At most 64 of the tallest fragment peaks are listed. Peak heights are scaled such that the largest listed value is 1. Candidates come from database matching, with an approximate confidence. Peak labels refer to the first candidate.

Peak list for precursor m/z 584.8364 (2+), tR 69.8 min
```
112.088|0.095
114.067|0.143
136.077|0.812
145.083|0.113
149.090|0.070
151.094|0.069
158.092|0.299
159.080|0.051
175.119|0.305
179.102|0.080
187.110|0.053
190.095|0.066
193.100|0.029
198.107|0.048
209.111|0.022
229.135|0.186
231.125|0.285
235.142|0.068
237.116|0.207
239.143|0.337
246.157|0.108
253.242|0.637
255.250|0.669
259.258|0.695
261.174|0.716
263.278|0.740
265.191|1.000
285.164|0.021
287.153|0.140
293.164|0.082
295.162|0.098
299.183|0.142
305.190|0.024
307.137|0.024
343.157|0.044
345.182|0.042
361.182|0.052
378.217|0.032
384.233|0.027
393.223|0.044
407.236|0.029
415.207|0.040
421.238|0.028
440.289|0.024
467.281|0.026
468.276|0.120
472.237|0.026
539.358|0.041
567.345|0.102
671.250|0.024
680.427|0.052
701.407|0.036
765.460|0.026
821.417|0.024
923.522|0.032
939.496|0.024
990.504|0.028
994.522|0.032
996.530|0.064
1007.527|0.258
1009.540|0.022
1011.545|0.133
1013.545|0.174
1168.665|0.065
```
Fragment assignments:
y1 +R: 175.119
y2 +A: 246.157
y3 +D: 361.182
y6 +VLQ: 701.407
b1 +(+304.21)-Y: 468.276
b2 +V: 567.345
b3 +L: 680.427
b5 +QD: 923.522
y1-17: 158.092
a1: 440.289
a2: 539.358
precursor: 1168.665
imm R-17: 112.088
imm Y: 136.077
Likeliest peptide: (+304.21)-YVLQDAR
Confidence in the match: 98%
Molecular formula: C46[13C]7H86N12[15N]2O15
Precursor mass error: +0.8 ppm
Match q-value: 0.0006
Neutral mass: 1167.658 Da
Order not fixed by the main ion series: none

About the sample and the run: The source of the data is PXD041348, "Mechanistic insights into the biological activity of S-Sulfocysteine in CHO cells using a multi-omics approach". Sample species: Cricetulus griseus. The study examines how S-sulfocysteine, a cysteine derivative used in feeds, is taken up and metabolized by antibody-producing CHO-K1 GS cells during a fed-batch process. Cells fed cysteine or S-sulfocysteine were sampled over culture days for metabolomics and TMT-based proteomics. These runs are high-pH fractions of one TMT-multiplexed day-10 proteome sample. Sample conditions: run type: fraction series; strain: CHO-K1 GS; material: cells; extract: tryptic peptides, high pH reversed-phase fraction; fraction: fraction 2. enzyme=trypsin. The experiment used timsTOF Pro as its mass spectrometer.